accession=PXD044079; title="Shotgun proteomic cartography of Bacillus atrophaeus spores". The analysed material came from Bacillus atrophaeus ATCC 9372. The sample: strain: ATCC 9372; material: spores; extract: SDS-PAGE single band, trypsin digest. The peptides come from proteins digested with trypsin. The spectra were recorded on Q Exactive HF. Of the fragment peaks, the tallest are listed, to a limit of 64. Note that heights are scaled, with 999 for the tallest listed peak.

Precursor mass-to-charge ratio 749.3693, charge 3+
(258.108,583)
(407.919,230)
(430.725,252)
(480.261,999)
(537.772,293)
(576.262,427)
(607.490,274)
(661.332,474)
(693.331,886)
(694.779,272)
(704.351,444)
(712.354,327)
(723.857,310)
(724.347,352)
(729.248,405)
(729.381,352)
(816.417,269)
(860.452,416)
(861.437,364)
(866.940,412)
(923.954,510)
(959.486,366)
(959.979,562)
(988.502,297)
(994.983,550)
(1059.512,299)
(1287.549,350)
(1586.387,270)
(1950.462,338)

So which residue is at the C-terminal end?
K, that is, lysine.

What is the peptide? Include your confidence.
GAEAANTGKGSLDDVGVKAENDK, very high

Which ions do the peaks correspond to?
b3 at 258.108, y8++ at 430.725, y9++ at 480.261, y10++ at 537.772, y5 at 576.262, y6 at 704.351, y14++ at 723.857, y16++ at 816.417, y8 at 860.452, y17++ at 866.940, y18++ at 923.954, y19++ at 959.486, y20++ at 994.983, y21++ at 1059.512

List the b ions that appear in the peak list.
b3.

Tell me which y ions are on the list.
y5, y6, y8, y9, y10, y14, y16, y17, y18, y19, y20 and y21.

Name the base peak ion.
The signal at m/z 480.261 is annotated y9++: the last 9 residues (VGVKAENDK), charge 2+.

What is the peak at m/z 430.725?
m/z 430.725 is y8++: the last 8 residues (GVKAENDK), charge 2+.